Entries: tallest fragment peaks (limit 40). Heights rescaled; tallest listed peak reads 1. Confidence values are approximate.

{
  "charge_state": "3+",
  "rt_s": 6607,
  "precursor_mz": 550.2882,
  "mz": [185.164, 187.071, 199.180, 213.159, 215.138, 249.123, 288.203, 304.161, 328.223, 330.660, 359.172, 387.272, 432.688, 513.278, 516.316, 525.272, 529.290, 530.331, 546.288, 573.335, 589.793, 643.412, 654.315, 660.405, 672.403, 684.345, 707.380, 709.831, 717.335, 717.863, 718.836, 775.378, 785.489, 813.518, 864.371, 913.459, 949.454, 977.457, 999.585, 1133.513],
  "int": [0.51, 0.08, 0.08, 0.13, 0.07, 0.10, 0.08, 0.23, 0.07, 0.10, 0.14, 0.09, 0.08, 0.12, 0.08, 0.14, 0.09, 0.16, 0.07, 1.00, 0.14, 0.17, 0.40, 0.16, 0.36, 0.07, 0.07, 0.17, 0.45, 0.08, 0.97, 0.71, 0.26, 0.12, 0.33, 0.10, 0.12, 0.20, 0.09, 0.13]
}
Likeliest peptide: RLNEM[Oxidation]GM[Oxidation]LVGEIVR (99%)
Modifications: oxidation on M5 and oxidation on M7
Chemical formula: C68H121N21O22S2
Calculated mass: 1647.8436 Da
Matched intensity: 40%
Bonds covered: 8 of 13
Source protein: Ferrous iron transport protein A (feoA-1, Q8KBP2)
Protein positions: 26-39
Taxon: Chlorobaculum tepidum
Precursor neutral mass: 1647.843 Da
Fragment assignments: y3 at 387.272; y4 at 516.316; y5 at 573.335; y6 at 672.403; y7 at 785.489; b4 at 513.278; b5++ at 330.660; b6 at 717.335; b6++ at 359.172; b7 at 864.371; b7++ at 432.688; b8 at 977.457; b8-CH4SO at 913.459; a8 at 949.454

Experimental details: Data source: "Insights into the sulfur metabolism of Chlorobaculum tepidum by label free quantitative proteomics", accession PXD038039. The biological source of the sample is Chlorobaculum tepidum TLS. Conditions of this sample: material: whole cell lysate; time: 40 hours post incubation. The protease used was trypsin. Dissociation method: HCD.